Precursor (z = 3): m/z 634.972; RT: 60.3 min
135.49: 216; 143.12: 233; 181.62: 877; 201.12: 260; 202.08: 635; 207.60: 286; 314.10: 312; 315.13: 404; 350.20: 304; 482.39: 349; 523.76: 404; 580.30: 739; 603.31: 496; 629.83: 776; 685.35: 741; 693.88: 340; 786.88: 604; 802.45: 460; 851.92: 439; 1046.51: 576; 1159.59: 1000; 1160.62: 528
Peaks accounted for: y5 603.31, y7 802.45, y9 1046.51, y9++ 523.76, y10 1159.59, y10++ 580.30, y11++ 629.83, y14++ 786.88, b2 202.08, y12-NH3++ 685.35, b3-NH3 314.10, int DAQ 315.13
Interpretation: SNEDAQVLDEAKEEAVR
Confidence in the match: near certain
PTMs: none | Elemental formula: C77H127N23O33 | Share of listed intensity explained: 65% | Cleavage: one end was not made by the enzyme | Stretches of unproven order: S1-N2, D4-Q6, D9-E10, A11-K12, E13-R17

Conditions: Source organism: Arabidopsis thaliana. The sample: genotype: DCS1 overexpression (YFP tag); treatment: immunoprecipitation bait DCS1 (YFP tag). Proteins were digested with trypsin. Peptides were fragmented with HCD and the spectra were recorded on Orbitrap Fusion.